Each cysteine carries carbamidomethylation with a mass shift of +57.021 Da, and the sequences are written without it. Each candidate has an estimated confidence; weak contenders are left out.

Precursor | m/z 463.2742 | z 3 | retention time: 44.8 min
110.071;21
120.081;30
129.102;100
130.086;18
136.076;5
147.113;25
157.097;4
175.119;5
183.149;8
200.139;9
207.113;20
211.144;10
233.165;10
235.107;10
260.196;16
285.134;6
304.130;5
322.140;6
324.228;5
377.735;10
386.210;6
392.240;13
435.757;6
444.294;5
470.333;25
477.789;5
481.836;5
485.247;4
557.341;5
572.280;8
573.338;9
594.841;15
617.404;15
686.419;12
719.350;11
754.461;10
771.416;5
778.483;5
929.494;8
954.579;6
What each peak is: 129.102 y(1)-18, 120.081 Imm-F, 470.333 y(4), 147.113 y(1), 110.071 Imm-H, 207.113 SF-28 internal, 130.086 y(1)-17, 260.196 y(2), 617.404 y(5), 594.841 y(10)^2+, 211.144 PL internal, 377.735 y(6)^2+, 754.461 y(6), 235.107 SF internal, 200.139 b(2), 183.149 PL-28 internal, 954.579 y(8), 386.210 b(7)^2+, 285.134 HF internal, 322.140 SFS internal, 304.130 SFS-18 internal, 477.789 y(8)^2+, 324.228 PLL internal, 771.416 b(7), 485.247 FSIH internal
What it could be:
#1 AKSFSIHFPLLK	0.99
Chemical formula: C68H106N16O15; Calculated mass: 1386.8024 Da; Precursor error: -1.1 ppm; Share of listed intensity explained: 78%; Backbone bonds with an ion: 7 of 11; Neutral mass: 1386.801 Da; Residues the ladder does not order: A1-K2, S3-F4, S5-I6, P9-L10

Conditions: The sample: run type: standard. MS/MS fragmentation: HCD. Material: synthetic peptides.